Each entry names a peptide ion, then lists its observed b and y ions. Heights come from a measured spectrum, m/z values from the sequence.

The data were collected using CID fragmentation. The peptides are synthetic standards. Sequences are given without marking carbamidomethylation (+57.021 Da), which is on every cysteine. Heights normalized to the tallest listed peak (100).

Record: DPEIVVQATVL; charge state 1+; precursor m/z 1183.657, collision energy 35
(653.350 4)(b6)  (781.409 4)(b7)  (852.446 30)(b8)  (953.494 30)(b9)  (1052.562 100)(b10)

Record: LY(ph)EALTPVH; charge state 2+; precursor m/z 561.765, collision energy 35
(255.145 6)(y2)  (283.668 2)(y5++)  (319.187 2)(y6++)  (352.198 73)(y3)  (357.121 66)(b2)
(453.246 100)(y4)  (486.164 49)(b3)  (505.223 11)(y8++)  (557.201 4)(b4)  (566.330 1)(y5)
(637.367 27)(y6)  (670.285 46)(b5)  (766.409 55)(y7)  (771.332 24)(b6)  (868.385 2)(b7)
(967.454 9)(b8)  (1009.439 12)(y8)

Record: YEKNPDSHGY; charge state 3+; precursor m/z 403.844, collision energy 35
(182.081 6)(y1)  (239.103 6)(y2)  (268.129 2)(b4++)  (293.113 17)(b2)  (316.656 1)(b5++)
(338.140 100)(y6++)  (374.169 28)(b6++)  (376.162 2)(y3)  (395.162 7)(y7++)  (421.208 3)(b3)
(459.209 98)(y8++)  (463.194 32)(y4)  (486.215 6)(b8++)  (514.725 61)(b9++)  (523.731 64)(y9++)
(535.251 26)(b4)  (578.221 7)(y5)  (675.273 7)(y6)  (789.316 3)(y7)  (1028.443 1)(b9)

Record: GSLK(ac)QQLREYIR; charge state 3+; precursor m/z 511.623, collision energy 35
(258.145 2)(b3)  (288.203 1)(y2)  (368.709 20)(y5++)  (425.251 10)(y6++)  (428.250 9)(b4)
(451.266 2)(y3)  (477.280 3)(b8++)  (489.280 17)(y7++)  (541.801 2)(b9++)  (553.309 98)(y8++)
(556.309 1)(b5)  (580.309 5)(y4)  (623.333 1)(b10++)  (638.362 100)(y9++)  (679.875 1)(b11++)
(684.367 1)(b6)  (694.904 37)(y10++)  (797.452 3)(b7)

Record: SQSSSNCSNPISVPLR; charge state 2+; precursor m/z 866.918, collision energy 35
(385.256 100)(y3)  (484.324 16)(y4)  (571.356 31)(y5)  (571.803 10)(y10++)  (591.237 1)(b6)
(684.440 2)(y6)  (715.856 8)(y13++)  (751.268 4)(b7)  (759.372 7)(y14++)  (781.493 40)(y7)
(823.402 1)(y15++)  (838.300 2)(b8)  (895.536 5)(y8)  (952.343 10)(b9)  (982.568 7)(y9)
(1142.599 6)(y10)  (1162.479 8)(b11)  (1249.511 4)(b12)  (1256.642 4)(y11)  (1343.674 3)(y12)
(1348.580 25)(b13)  (1430.706 1)(y13)  (1517.738 3)(y14)  (1558.717 2)(b15)

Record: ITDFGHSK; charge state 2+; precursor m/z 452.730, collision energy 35
(147.113 2)(y1)  (215.139 32)(b2)  (234.145 11)(y2)  (288.150 2)(y5++)  (330.166 11)(b3)
(336.161 2)(b6++)  (345.664 9)(y6++)  (371.204 7)(y3)  (379.677 3)(b7++)  (396.188 31)(y7++)
(428.225 21)(y4)  (477.234 3)(b4)  (534.256 2)(b5)  (575.294 23)(y5)  (671.315 9)(b6)
(690.321 100)(y6)  (758.347 4)(b7)  (791.368 31)(y7)

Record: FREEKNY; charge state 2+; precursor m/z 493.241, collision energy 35
(182.081 5)(y1)  (296.124 21)(y2)  (304.177 5)(b2)  (345.682 14)(b5++)  (402.704 67)(b6++)
(419.706 3)(y6++)  (424.219 6)(y3)  (433.219 9)(b3)  (553.262 4)(y4)  (562.262 21)(b4)
(682.304 3)(y5)  (690.357 100)(b5)  (804.400 5)(b6)

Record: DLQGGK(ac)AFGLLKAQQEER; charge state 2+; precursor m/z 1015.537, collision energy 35
(304.162 5)(y2)  (357.177 1)(b3)  (414.198 2)(b4)  (433.204 4)(y3)  (458.730 1)(b9++)
(471.220 3)(b5)  (515.272 2)(b10++)  (557.814 1)(y9++)  (561.263 12)(y4)  (571.814 2)(b11++)
(586.325 2)(y10++)  (635.861 2)(b12++)  (641.325 9)(b6)  (659.859 2)(y11++)  (671.380 12)(b13++)
(689.321 19)(y5)  (695.378 8)(y12++)  (712.362 12)(b7)  (735.409 1)(b14++)  (760.358 74)(y6)
(780.431 12)(y13++)  (799.438 3)(b15++)  (808.941 15)(y14++)  (837.452 47)(y15++)  (859.431 8)(b8)
(888.453 61)(y7)  (901.481 19)(y16++)  (916.452 4)(b9)  (928.481 3)(b17++)  (958.023 100)(y17++)
(1001.537 53)(y8)  (1029.536 7)(b10)  (1114.621 12)(y9)  (1142.620 14)(b11)  (1171.643 74)(y10)
(1270.715 2)(b12)  (1318.711 63)(y11)  (1341.753 18)(b13)  (1389.749 58)(y12)  (1469.811 11)(b14)
(1559.854 4)(y13)  (1597.870 5)(b15)  (1616.875 3)(y14)  (1673.897 12)(y15)  (1726.912 6)(b16)
(1855.955 10)(b17)

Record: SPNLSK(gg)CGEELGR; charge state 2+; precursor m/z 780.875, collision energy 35
(232.140 8)(y2)  (299.135 9)(b3)  (330.669 3)(y6++)  (345.224 20)(y3)  (412.219 21)(b4)
(451.213 2)(b7++)  (474.267 28)(y4)  (499.251 7)(b5)  (531.753 8)(y8++)  (575.269 17)(y9++)
(603.310 8)(y5)  (608.767 1)(b10++)  (631.812 37)(y10++)  (660.331 49)(y6)  (665.309 3)(b11++)
(688.833 74)(y11++)  (693.820 4)(b12++)  (737.359 29)(y12++)  (741.389 25)(b6)  (820.362 80)(y7)
(901.420 17)(b7)  (958.441 4)(b8)  (1062.500 50)(y8)  (1087.484 14)(b9)  (1149.532 100)(y9)
(1216.526 10)(b10)  (1262.616 30)(y10)  (1329.610 16)(b11)  (1376.659 8)(y11)  (1386.632 6)(b12)

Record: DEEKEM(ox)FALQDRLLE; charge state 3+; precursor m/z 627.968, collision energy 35
(261.145 4)(y2)  (387.211 1)(y6++)  (443.753 3)(y7++)  (463.184 2)(b7++)  (498.703 6)(b8++)
(530.330 2)(y4)  (552.806 2)(y9++)  (555.245 11)(b9++)  (619.274 2)(b10++)  (645.357 7)(y5)
(676.787 1)(b11++)  (754.893 4)(y12++)  (773.415 10)(y6)  (811.380 56)(b13++)  (819.414 9)(y13++)
(867.922 100)(b14++)  (886.499 5)(y7)  (996.398 4)(b8)  (1109.482 1)(b9)

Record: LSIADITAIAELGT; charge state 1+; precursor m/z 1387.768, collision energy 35
(613.356 1)(b6)  (714.403 3)(b7)  (775.420 3)(y8)  (785.440 17)(b8)  (888.504 2)(y9)
(898.524 37)(b9)  (969.562 24)(b10)  (1098.604 100)(b11)  (1211.688 99)(b12)  (1268.710 56)(b13)
(1274.684 2)(y13)

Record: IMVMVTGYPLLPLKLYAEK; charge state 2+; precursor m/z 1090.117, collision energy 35
(344.200 2)(b3)  (347.193 1)(y3)  (475.241 3)(b4)  (510.256 3)(y4)  (574.309 2)(b5)
(623.340 4)(y5)  (642.900 3)(y11++)  (675.357 2)(b6)  (724.432 1)(y12++)  (732.378 4)(b7)
(751.435 3)(y6)  (752.942 5)(y13++)  (778.951 5)(b14++)  (803.466 8)(y14++)  (835.493 1)(b15++)
(853.000 6)(y15++)  (864.519 2)(y7)  (895.442 12)(b8)  (917.024 1)(b16++)  (918.521 9)(y16++)
(952.543 2)(b17++)  (961.572 30)(y8)  (968.055 10)(y17++)  (992.494 3)(b9)  (1017.064 5)(b18++)
(1033.575 3)(y18++)  (1074.656 6)(y9)  (1105.578 2)(b10)  (1187.740 3)(y10)  (1218.662 5)(b11)
(1284.793 100)(y11)  (1428.799 1)(b13)  (1447.856 11)(y12)  (1504.877 24)(y13)  (1605.925 21)(y14)
(1669.978 3)(b15)  (1704.994 5)(y15)  (1833.042 3)(b16)  (1836.034 1)(y16)  (1904.079 2)(b17)

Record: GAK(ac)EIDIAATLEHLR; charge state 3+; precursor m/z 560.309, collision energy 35
(213.135 1)(y3++)  (288.203 2)(y2)  (299.171 35)(b3)  (334.198 1)(y5++)  (384.722 2)(y6++)
(420.240 5)(y7++)  (425.262 4)(y3)  (428.214 7)(b4)  (456.245 6)(b9++)  (512.301 9)(y9++)
(541.298 17)(b5)  (554.305 10)(y4)  (569.814 9)(y10++)  (626.356 44)(y11++)  (656.325 2)(b6)
(667.389 6)(y5)  (690.878 100)(y12++)  (696.362 2)(b13++)  (768.436 5)(y6)  (769.409 3)(b7)
(775.930 59)(y13++)  (839.473 4)(y7)  (840.446 3)(b8)  (910.510 4)(y8)  (911.483 2)(b9)

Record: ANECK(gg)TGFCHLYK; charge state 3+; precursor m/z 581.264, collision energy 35
(186.087 10)(b2)  (280.663 1)(y4++)  (310.176 13)(y2)  (315.130 8)(b3)  (360.679 4)(y5++)
(409.677 1)(b6++)  (423.260 6)(y3)  (434.213 8)(y6++)  (438.187 3)(b7++)  (462.723 14)(y7++)
(475.161 3)(b4)  (513.247 41)(y8++)  (560.319 14)(y4)  (634.316 16)(y9++)  (660.266 5)(b10++)
(714.332 55)(y10++)  (716.808 9)(b11++)  (717.298 9)(b5)  (720.350 17)(y5)  (778.853 100)(y11++)
(798.340 19)(b12++)  (818.346 9)(b6)  (835.874 18)(y12++)  (867.418 8)(y6)  (875.368 2)(b7)
(924.440 11)(y7)  (1025.487 5)(y8)